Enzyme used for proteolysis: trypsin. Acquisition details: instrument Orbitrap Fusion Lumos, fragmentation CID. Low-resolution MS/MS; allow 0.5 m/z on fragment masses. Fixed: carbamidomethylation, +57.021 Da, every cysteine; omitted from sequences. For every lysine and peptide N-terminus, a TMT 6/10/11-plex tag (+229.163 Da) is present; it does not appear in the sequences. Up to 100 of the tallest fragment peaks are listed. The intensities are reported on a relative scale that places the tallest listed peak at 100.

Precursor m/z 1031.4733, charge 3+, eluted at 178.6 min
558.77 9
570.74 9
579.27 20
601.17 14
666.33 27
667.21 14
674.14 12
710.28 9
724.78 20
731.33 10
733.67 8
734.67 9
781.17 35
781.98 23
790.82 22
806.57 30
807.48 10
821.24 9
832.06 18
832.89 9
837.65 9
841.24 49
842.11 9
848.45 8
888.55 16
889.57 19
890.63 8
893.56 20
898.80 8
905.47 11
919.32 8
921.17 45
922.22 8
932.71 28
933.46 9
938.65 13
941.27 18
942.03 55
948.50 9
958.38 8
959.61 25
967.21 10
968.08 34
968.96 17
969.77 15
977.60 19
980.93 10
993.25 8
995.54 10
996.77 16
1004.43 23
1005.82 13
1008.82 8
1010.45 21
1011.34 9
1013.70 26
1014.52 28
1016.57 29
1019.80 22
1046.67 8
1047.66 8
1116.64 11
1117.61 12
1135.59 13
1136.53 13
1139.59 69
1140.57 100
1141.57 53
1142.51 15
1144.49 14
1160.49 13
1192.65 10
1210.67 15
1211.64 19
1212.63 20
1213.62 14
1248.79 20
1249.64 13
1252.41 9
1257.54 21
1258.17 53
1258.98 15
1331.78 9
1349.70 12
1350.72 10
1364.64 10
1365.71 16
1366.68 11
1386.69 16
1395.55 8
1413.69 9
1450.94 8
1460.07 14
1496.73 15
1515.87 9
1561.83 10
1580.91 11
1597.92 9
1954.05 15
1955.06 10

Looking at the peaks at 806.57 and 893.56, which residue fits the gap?
Taking the difference yields 86.99, in agreement with serine (S), residue mass 87.03.

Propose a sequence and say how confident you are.
EAQNTCAMLTTFNEIDMSNIQEM[Oxidation]R
Probability correct: 0.99

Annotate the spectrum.
y4 at 579.27 | y6 at 806.57 | y7 at 893.56 | y9 at 1139.59 | y19++ at 1160.49 | b6 at 933.46 | b7 at 1004.43 | b8 at 1135.59 | b10 at 1349.70 | b12 at 1597.92 | b14++ at 921.17 | b15 at 1954.05 | b15++ at 977.60 | b23++ at 1460.07 | y11-NH3 at 1364.64 | b8-H2O at 1117.61 | b9 or b20-H2O++ at 1248.79 | b11 or b23-H2O++ at 1450.94 | y6 13C at 807.48 | b10 13C at 1350.72 | b15 13C at 1955.06